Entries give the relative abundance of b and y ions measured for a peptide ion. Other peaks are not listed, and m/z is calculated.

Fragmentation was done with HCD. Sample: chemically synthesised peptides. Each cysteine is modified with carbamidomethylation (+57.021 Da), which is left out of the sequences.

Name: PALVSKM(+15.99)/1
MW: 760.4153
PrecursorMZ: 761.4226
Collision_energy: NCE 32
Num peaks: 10
166.0532 10 y(1)
169.0972 39 b(2)
282.1812 100 b(3)
294.1482 28 y(2)
381.1802 47 y(3)
381.2496 35 b(4)
468.2816 20 b(5)
480.2487 16 y(4)
593.3327 6 y(5)
596.3766 23 b(6)

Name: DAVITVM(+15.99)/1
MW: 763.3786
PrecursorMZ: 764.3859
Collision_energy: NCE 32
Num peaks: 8
166.0532 100 y(1)
187.0713 31 b(2)
265.1216 44 y(2)
286.1397 91 b(3)
366.1693 25 y(3)
399.2238 11 b(4)
479.2534 10 y(4)
500.2715 11 b(5)

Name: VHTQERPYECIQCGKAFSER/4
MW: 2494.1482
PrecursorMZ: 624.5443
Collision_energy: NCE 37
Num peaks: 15
175.1190 62 y(1)
237.1346 77 b(2)
338.1823 14 b(3)
391.1936 17 y(3)
538.2620 42 y(4)
595.2834 25 b(5)
609.2991 100 y(5)
650.7906 21 b(10) 2+
678.3134 13 y(11) 2+
737.3940 16 y(6)
753.6809 19 y(18) 3+
794.4155 50 y(7)
954.4462 60 y(8)
1082.5048 21 y(9)
1195.5889 11 y(10)

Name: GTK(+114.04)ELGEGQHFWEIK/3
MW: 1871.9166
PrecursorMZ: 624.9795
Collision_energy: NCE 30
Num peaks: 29
147.1128 71 y(1)
159.0764 24 b(2)
260.1969 99 y(2)
389.2395 13 y(3)
401.2143 34 b(3)
430.2267 28 y(6) 2+
522.7667 35 y(8) 2+
530.2569 14 b(4)
575.3188 30 y(4)
576.2756 8 b(10) 2+
587.2880 62 y(9) 2+
615.7988 100 y(10) 2+
643.3409 15 b(5)
649.8098 5 b(11) 2+
672.3408 85 y(11) 2+
722.3872 44 y(5)
736.8621 86 y(12) 2+
742.8495 6 b(12) 2+
807.3708 23 b(13) 2+
829.4050 17 b(7)
857.9310 39 y(13) 2+
859.4461 34 y(6)
886.4265 5 b(8)
1014.4850 4 b(9)
1044.5261 15 y(8)
1151.5439 3 b(10)
1173.5687 3 y(9)
1230.5902 13 y(10)
1343.6743 7 y(11)

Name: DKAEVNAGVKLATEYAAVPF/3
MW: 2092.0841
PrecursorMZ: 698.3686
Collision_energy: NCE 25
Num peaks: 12
166.0863 2 y(1)
263.1390 100 y(2)
362.2074 2 y(3)
444.2089 1 b(4)
543.2773 2 b(5)
713.8804 3 b(14) 2+
728.3574 2 b(7)
795.4121 3 b(15) 2+
830.9307 7 b(16) 2+
866.4492 27 b(17) 2+
884.4472 4 b(9)
915.9835 31 b(18) 2+

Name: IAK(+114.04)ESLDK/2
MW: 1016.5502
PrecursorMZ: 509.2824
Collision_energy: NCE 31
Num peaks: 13
147.1128 16 y(1)
185.1284 21 b(2)
262.1397 18 y(2)
375.2238 5 y(3)
417.2218 16 y(6) 2+
427.2664 12 b(3)
452.7404 32 y(7) 2+
462.2558 20 y(4)
556.3090 4 b(4)
591.2985 33 y(5)
643.3409 6 b(5)
833.4363 67 y(6)
904.4734 100 y(7)

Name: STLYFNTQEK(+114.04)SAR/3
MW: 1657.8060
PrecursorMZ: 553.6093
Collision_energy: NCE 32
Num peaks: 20
175.1190 17 y(1)
189.0870 60 b(2)
246.1561 12 y(2)
302.1711 10 b(3)
333.1881 52 y(3)
352.6879 3 y(5) 2+
416.7172 2 y(6) 2+
465.2344 3 b(4)
467.2411 22 y(7) 2+
524.2625 23 y(8) 2+
575.3260 55 y(4)
597.7968 47 y(9) 2+
679.3284 31 y(10) 2+
704.3686 96 y(5)
735.8704 8 y(11) 2+
832.4272 69 y(6)
933.4749 87 y(7)
1047.5177 100 y(8)
1194.5862 47 y(9)
1357.6495 5 y(10)

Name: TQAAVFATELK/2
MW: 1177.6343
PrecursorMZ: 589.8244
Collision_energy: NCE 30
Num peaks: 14
147.1128 4 y(1)
230.1135 100 b(2)
260.1969 7 y(2)
301.1506 33 b(3)
372.1878 12 b(4)
389.2395 6 y(3)
471.2562 4 b(5)
490.2871 11 y(4)
539.3006 2 y(10) 2+
561.3243 19 y(5)
708.3926 47 y(6)
807.4611 31 y(7)
878.4982 42 y(8)
949.5353 100 y(9)

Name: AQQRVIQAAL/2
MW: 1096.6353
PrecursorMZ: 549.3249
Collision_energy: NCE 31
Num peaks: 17
132.1019 61 y(1)
200.1030 33 b(2)
203.1390 60 y(2)
274.1761 10 y(3)
292.1692 7 b(5) 2+
348.7112 15 b(6) 2+
402.2347 6 y(4)
412.7405 90 b(7) 2+
448.2591 100 b(8) 2+
483.7776 17 b(9) 2+
484.2627 14 b(4)
583.3311 21 b(5)
696.4152 58 b(6)
824.4737 58 b(7)
895.5108 66 b(8)
898.5469 17 y(8)
966.5479 33 b(9)

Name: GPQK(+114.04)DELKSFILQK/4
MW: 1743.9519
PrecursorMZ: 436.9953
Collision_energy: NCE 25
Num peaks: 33
147.1128 14 y(1)
155.0815 11 b(2)
194.6314 10 y(3) 2+
251.1734 7 y(4) 2+
263.1426 9 b(4) 2+
275.1714 16 y(2)
283.1401 7 b(3)
320.6561 8 b(5) 2+
368.2236 2 y(6) 2+
385.1774 3 b(6) 2+
388.2554 100 y(3)
432.2711 9 y(7) 2+
488.2803 7 y(11) 3+
488.8131 24 y(8) 2+
490.9366 2 b(12) 3+
501.3395 17 y(4)
505.7669 3 b(8) 2+
530.9665 4 y(12) 3+
533.6227 2 b(13) 3+
549.2829 14 b(9) 2+
553.3344 13 y(9) 2+
563.3174 15 y(13) 3+
610.8479 30 y(10) 2+
622.8171 54 b(10) 2+
640.3049 4 b(5)
648.4079 6 y(5)
679.3591 15 b(11) 2+
735.4399 23 y(6)
735.9012 2 b(12) 2+
769.3475 3 b(6)
863.5349 3 y(7)
882.4316 9 b(7)
1010.5266 3 b(8)

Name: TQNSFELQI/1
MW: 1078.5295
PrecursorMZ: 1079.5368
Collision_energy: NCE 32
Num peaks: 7
230.1135 100 b(2)
260.1605 12 y(2)
344.1565 29 b(3)
431.1885 32 b(4)
578.2569 12 b(5)
707.2995 17 b(6)
820.3835 9 b(7)

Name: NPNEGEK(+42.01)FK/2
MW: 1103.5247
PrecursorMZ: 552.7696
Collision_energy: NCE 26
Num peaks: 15
147.1128 8 y(1)
212.1030 14 b(2)
294.1812 12 y(2)
326.1459 3 b(3)
447.2218 4 y(7) 2+
455.1885 6 b(4)
464.2867 17 y(3)
495.7482 100 y(8) 2+
593.3293 5 y(4)
641.2526 1 b(6)
650.3508 36 y(5)
779.3934 30 y(6)
811.3581 1 b(7)
893.4363 23 y(7)
990.4891 3 y(8)

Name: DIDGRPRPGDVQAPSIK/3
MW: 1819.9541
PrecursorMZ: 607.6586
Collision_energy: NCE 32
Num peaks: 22
147.1128 56 y(1)
229.1183 4 b(2)
260.1969 13 y(2)
347.2289 2 y(3)
405.7145 7 b(7) 2+
444.2816 13 y(4)
482.7516 4 b(9) 2+
506.2771 2 y(10) 2+
515.3188 2 y(5)
540.2651 44 b(10) 2+
557.2678 7 b(5)
589.7993 9 b(11) 2+
632.8541 9 y(12) 2+
653.8286 29 b(12) 2+
654.3206 20 b(6)
689.3471 58 b(13) 2+
737.8735 7 b(14) 2+
742.4457 9 y(7)
781.3895 100 b(15) 2+
810.4217 4 b(7)
837.9315 27 b(16) 2+
1011.5469 4 y(10)

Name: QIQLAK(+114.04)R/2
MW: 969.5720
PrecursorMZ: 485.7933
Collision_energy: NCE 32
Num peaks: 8
175.1190 38 y(1)
242.1499 21 b(2)
365.2219 6 y(5) 2+
370.2085 6 b(3)
417.2568 39 y(2)
488.2939 76 y(3)
601.3780 81 y(4)
729.4366 100 y(5)